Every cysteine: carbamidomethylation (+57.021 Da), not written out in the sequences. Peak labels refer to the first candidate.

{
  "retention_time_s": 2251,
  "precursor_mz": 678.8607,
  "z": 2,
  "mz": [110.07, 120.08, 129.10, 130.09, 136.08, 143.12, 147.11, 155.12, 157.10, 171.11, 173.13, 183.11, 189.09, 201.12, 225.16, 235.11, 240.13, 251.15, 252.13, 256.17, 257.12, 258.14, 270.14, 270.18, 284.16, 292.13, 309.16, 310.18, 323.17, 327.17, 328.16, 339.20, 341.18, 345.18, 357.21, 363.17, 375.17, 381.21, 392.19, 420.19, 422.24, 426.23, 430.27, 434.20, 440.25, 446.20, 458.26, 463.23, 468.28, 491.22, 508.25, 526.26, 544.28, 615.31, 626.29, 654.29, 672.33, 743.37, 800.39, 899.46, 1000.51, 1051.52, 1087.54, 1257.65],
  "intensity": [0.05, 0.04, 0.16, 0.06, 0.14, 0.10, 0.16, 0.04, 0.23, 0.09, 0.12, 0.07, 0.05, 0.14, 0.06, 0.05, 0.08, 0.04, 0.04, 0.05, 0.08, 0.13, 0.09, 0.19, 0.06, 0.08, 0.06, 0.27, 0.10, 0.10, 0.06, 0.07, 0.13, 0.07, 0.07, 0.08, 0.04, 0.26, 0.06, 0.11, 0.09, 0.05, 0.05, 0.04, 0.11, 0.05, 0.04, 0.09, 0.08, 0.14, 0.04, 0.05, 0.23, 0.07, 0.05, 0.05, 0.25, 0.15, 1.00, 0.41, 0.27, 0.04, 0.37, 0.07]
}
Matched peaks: 147.11 (y1) | 310.18 (y2) | 381.21 (y3) | 544.28 (y4) | 615.31 (y5) | 672.33 (y6) | 743.37 (y7) | 800.39 (y8) | 899.46 (y9) | 1000.51 (y10) | 1087.54 (y11) | 1257.65 (y13) | 157.10 (b2) | 270.18 (b3) | 357.21 (b4) | 458.26 (b5) | 130.09 (y1-NH3) | 526.26 (y4-H2O) | 339.20 (b4-H2O) | 440.25 (b5-H2O) | 129.10 (a2) | 430.27 (a5) | 143.12 (int(GL-CO)) | 171.11 (int(GL)) | 173.13 (int(LS-CO)) | 183.11 (int(LS-H2O)) | 189.09 (int(ST)) | 201.12 (int(LS)) | 235.11 (int(AY)) | 240.13 (int(GLS-H2O)) | 257.12 (int(GAGA)) | 258.14 (int(GLS)) | 292.13 (int(GAY)) | 345.18 (int(STVG)) | 363.17 (int(AGAY)) | 136.08 (Y immonium)
Suggested sequence: VGLSTVGAGAYAYK
How sure: almost certain
Elemental formula: C62H97N15O19
Mass error: -1.2 ppm
Protein match: Apoptosis-inducing factor 1, mitochondrial (AIFM1, O95831)
Location: 73-86
Precursor neutral mass: 1355.707 Da

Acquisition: Sample from Homo sapiens. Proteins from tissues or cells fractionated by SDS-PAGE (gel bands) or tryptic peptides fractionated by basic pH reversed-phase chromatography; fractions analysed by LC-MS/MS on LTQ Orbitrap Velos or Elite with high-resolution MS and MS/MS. Sample conditions: clinical group: histologically normal; time: adult; material: liver; extract: basic reversed-phase peptide fractionation; method: basic reversed-phase fractionation, LTQ Orbitrap Velos; fraction: 23. Fragmentation: HCD.